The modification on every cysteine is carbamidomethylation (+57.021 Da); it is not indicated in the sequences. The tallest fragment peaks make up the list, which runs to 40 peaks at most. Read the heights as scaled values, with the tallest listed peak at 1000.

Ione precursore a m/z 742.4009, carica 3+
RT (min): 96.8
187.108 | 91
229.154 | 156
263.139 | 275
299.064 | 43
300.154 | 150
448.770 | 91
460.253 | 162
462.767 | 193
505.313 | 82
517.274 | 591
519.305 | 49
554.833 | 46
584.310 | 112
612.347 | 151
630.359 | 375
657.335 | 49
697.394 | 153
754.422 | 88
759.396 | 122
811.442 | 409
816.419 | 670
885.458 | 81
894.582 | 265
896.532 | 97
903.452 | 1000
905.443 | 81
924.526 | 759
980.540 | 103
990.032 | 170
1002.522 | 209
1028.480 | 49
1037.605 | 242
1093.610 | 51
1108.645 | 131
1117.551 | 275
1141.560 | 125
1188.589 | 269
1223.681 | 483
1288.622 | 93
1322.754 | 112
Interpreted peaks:
  460.253 y4
  517.274 y5 +G
  630.359 y6 +L
  759.396 y7 +E
  816.419 y8 +G
  903.452 y9 +S
  1002.522 y10 +V
  1117.551 y11 +N[Deamidated]
  1188.589 y12 +A
  885.458 y18++
  584.310 b5
  697.394 b6 +L
  754.422 b7 +G
  811.442 b8 +G
  924.526 b9 +L
  462.767 b9++
  1037.605 b10 +L
  519.305 b10++
  1108.645 b11 +A
  554.833 b11++
  1223.681 b12 +N[Deamidated]
  612.347 b12++
  1322.754 b13 +V
  990.032 b20++
  896.532 a9
  187.108 int(VS)
  300.154 int(LAN[Deamidated])
Shortlist:
1. GRLEQLGGLLAN[Deamidated]VSGELGGRLD	near certain
Mods: deamidation on N12 | Elemental formula: C94H161N29O33 | Calculated monoisotopic mass: 2224.1812 Da | Precursor mass error: -0.1 ppm | Intensity explained: 83% | Bonds covered: 16 of 21 | Protein's organism: Homo sapiens | Order not shown by the fragments: G1-E4, G19-R20, L21-D22

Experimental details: Sample species: Homo sapiens. Recorded for this sample: material: lung tissue; clinical group: lung adenocarcinoma tumor; method: nanoLC-MS/MS, Q Exactive Plus, data-dependent, label-free. Ion dissociation was performed by HCD.